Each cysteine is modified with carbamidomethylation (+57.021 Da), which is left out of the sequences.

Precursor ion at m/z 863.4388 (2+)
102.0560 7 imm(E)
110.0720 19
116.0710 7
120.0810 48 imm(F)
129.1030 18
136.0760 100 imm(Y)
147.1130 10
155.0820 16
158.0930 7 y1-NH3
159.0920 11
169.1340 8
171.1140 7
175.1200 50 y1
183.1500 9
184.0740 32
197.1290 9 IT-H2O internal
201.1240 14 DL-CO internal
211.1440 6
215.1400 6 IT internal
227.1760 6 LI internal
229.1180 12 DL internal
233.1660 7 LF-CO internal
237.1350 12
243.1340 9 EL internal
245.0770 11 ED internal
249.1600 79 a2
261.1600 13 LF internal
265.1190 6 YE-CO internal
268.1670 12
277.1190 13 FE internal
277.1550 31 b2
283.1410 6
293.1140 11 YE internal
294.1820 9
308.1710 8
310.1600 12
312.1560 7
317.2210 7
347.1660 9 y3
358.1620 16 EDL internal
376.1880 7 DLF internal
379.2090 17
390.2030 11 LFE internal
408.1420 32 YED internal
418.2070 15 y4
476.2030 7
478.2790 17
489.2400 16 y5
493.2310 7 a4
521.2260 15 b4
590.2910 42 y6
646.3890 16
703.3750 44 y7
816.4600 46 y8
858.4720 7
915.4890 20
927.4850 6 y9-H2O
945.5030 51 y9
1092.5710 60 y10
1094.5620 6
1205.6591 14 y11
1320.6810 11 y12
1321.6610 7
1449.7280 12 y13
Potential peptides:
  LYEDLFELITAAGDR (confidence 0.99)
Modified residues: none
Molecular formula: C78H120N18O26
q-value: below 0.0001
From protein: Uncharacterized protein (NCU02742, Q7SGA8)
Precursor neutral mass: 1724.863 Da

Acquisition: This sample is of Neurospora crassa origin. Sample conditions: strain: FGSC 2489; genotype: wild type; medium: Vogel's salts, pre-grown on 2% sucrose; treatment: cellobiose; dose: 0.5%; time: 2 minute. The digesting enzyme was trypsin. The spectra were recorded on Q Exactive.